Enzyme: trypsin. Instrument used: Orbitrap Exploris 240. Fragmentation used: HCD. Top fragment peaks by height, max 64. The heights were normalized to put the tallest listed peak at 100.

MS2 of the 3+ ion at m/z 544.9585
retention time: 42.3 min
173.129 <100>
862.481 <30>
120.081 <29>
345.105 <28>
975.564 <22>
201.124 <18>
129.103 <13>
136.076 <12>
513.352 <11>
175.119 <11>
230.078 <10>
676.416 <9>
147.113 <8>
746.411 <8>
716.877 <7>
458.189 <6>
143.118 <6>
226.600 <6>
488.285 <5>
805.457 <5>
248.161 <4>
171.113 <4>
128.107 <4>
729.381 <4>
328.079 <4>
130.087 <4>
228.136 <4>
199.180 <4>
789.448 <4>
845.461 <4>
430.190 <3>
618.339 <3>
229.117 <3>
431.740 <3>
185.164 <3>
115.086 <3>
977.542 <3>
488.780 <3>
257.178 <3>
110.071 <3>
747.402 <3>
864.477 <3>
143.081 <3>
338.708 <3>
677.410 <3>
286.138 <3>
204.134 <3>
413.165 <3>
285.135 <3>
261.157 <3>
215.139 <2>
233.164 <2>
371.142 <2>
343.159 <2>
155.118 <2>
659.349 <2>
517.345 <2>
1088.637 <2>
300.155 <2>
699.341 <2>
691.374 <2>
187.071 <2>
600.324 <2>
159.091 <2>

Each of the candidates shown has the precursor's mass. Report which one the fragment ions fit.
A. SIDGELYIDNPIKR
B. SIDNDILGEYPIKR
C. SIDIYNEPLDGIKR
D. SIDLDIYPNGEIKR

Option: B; peptide: SIDNDILGEYPIKR. Matched b and y ions by option: 6 for A, 14 for B, 4 for C and 4 for D.

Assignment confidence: 0.99
Peak annotations:
173.129: a2
862.481: y7
345.105: internal DND
975.564: y8
201.124: b2
136.076: Imm-Y
513.352: y4
175.119: y1
230.078: internal DN
676.416: y5
716.877: y12²⁺
458.189: internal IDND
143.118: internal LG-CO
488.285: y8²⁺
805.457: y6
171.113: internal LG
845.461: y7-NH3
430.190: b4
229.117: internal ID
431.740: y7²⁺
257.178: y4²⁺
338.708: y5²⁺
413.165: b4-NH3
343.159: internal IDN
1088.637: y9
300.155: internal LGE
187.071: internal GE